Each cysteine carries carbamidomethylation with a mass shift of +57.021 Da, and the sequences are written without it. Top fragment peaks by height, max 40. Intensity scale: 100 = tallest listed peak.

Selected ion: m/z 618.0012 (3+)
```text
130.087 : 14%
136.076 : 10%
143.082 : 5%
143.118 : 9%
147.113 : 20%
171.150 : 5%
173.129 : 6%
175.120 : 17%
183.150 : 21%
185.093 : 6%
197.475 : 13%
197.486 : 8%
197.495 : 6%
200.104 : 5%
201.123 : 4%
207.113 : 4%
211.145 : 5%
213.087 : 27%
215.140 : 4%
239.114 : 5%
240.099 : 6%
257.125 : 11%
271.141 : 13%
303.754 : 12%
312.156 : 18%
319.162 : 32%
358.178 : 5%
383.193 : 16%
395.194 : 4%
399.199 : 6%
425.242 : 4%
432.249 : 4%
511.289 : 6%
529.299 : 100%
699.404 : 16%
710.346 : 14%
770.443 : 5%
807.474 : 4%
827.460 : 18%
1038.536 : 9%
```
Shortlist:
1) AAQQPDVLTTGAGIPIGDK (99%)
Mods: none; Formula: C80H134N22O28; Calculated mass: 1850.9738 Da; Share of listed intensity explained: 75%; Bonds covered: 11 of 18; From protein: Catalase (CAT, F7D854); Protein positions: 56-74; Organism: Equus caballus
Assigned peaks:
  147.11 y1
  319.16 y3
  432.25 y4
  529.30 y5
  699.40 y7
  770.44 y8
  827.46 y9
  143.08 b2
  271.14 b3
  399.20 b4
  710.35 b7
  130.09 y1-NH3
  511.29 y5-H2O
  183.15 int. IP-CO
  185.09 int. PD-CO
  200.10 int. AQ
  211.15 int. IP
  213.09 int. PD
  215.14 int. LT
  257.13 int. QQ
  312.16 int. PDV
  383.19 int. PIGD
  425.24 int. PDVL

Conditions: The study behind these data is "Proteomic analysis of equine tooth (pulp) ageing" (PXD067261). Source species: Equus caballus. Conditions of this sample: material: dental pulp of cheek tooth; extract: guanidine hydrochloride extract. The digesting enzyme was trypsin. Mass spectrometer used: Q Exactive HF.